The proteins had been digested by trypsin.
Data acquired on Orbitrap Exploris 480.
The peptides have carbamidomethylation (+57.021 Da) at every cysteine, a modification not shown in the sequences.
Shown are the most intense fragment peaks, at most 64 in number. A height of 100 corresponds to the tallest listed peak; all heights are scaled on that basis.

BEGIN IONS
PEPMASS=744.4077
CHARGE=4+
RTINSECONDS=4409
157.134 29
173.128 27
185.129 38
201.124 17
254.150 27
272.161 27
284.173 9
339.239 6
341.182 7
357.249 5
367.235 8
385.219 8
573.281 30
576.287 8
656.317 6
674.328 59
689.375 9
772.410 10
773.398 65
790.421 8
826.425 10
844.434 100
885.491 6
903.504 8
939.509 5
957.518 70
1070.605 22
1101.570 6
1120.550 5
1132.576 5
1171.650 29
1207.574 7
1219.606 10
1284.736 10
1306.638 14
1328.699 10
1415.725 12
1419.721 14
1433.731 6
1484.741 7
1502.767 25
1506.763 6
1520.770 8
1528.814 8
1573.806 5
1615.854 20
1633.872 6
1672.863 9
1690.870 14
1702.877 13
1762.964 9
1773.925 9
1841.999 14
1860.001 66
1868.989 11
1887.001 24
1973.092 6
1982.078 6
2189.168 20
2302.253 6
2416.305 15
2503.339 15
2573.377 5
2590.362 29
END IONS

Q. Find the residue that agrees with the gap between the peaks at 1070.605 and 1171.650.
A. A difference of 101.045 is observed; it matches threonine (T), residue mass 101.048.

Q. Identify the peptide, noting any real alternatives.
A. IASLSSGGLDTLPHNGAVLTLLAVTGMTHK
Certainty: 0.99

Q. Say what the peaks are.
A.
844.434  y8
957.518  y9
1860.001  y18
773.398  y7
674.328  y6
185.129  b2
573.281  y5
2590.362  b27
157.134  a2
1171.650  y11
173.128  SL-CO internal
272.161  b3
254.150  b3-H2O
1502.767  b16-H2O
1887.001  b20-H2O
1070.605  y10
2189.168  y21
201.124  SL internal
2416.305  y24
2503.339  y25
1690.870  b18
1841.999  y18-H2O
1284.736  y12
826.425  y8-H2O
284.173  y2
1672.863  b18-H2O
1762.964  y17
576.287  PHNGAV internal
367.235  b4-H2O
385.219  y3
1520.770  b16
2302.253  y22
1973.092  y19
656.317  y6-H2O
1573.806  b17-H2O
939.509  y9-H2O
2573.377  b27-NH3

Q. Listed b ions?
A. b2, b3, b16, b18 and b27.

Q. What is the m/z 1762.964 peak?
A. The ion observed at m/z 1762.964 is y17. It represents the last 17 residues (HNGAVLTLLAVTGMTHK), charge 1+.

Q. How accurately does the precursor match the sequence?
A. m/z (calc) = 744.4062; error = +2.0 ppm.

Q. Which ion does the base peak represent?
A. The peak at m/z 844.434 is the ion y8, which here means the last 8 residues (AVTGMTHK), charge 1+.